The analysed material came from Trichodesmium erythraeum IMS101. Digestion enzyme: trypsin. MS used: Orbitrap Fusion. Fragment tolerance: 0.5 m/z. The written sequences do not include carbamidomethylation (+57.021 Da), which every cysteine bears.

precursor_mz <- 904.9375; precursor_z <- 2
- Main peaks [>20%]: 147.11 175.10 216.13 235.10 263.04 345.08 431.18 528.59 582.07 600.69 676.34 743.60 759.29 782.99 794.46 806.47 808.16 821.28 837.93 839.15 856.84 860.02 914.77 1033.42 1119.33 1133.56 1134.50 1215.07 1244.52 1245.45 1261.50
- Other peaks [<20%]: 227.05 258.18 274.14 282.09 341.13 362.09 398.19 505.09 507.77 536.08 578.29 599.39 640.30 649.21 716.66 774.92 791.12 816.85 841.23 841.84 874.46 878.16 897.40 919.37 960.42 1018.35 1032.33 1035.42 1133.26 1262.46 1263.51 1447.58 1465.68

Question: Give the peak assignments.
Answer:
- y1, 175.10
- y2, 274.14
- y7, 874.46
- y10, 1133.56
- y11, 1261.50
- y13, 1447.58
- b2, 263.04
- b3, 362.09
- b6, 676.34
- y11-NH3, 1244.52
- b4-H2O, 431.18
- b10-NH3, 1033.42
- a2, 235.10
- b7-H2O or y6, 759.29
- y9 or b10-H2O, 1032.33
- y10 13C, 1134.50
- y11-NH3 13C, 1245.45
- y11 13C, 1262.46

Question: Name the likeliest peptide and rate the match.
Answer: DFVSVQTGTDQEEVVR
Certainty: 99%

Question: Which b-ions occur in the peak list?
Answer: b2, b3 and b6.

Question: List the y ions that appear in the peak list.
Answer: y1, y2, y7, y10, y11 and y13.

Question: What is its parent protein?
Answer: Magnesium transporter MgtE (Tery_2352, Q112K2), residues 221 to 236.